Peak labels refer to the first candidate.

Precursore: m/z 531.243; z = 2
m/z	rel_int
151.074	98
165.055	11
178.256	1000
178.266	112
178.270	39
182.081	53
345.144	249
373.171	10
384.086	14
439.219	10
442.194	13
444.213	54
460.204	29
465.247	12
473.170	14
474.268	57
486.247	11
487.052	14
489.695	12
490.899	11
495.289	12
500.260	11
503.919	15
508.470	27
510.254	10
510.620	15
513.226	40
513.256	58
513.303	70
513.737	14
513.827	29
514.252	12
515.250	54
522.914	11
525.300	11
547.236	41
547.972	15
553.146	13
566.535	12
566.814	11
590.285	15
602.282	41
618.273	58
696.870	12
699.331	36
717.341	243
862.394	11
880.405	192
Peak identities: y1 +Y (182.081), y2 +Y (345.144), y3 +V (444.213), y4 +A (515.250), y5 +S (602.282), b4 (373.171), b5 +S (460.204), b6 +S (547.236), b7 +A (618.273), b8 +V (717.341), b9 +Y (880.405), b5-H2O (442.194), b8-H2O (699.331), b9-H2O (862.394)
Peptide candidates:
  VSDASSAVYY | 99%
Modifications: none
Molecular formula: C47H68N10O18
Calculated mass: 1060.4713 Da
Explained intensity: 37%
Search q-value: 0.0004
Organism: Homo sapiens
Measured neutral mass: 1060.471 Da

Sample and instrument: Species: Homo sapiens. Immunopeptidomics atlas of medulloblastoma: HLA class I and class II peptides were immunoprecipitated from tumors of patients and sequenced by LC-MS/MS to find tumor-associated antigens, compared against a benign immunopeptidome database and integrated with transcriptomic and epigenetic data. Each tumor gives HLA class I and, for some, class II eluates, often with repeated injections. Experimental condition: material: brain tumor tissue; clinical group: medulloblastoma; extract: HLA class I immunoprecipitation (W6/32). Proteolytic digestion was not part of the sample preparation. Measured on Orbitrap Fusion Lumos (CID).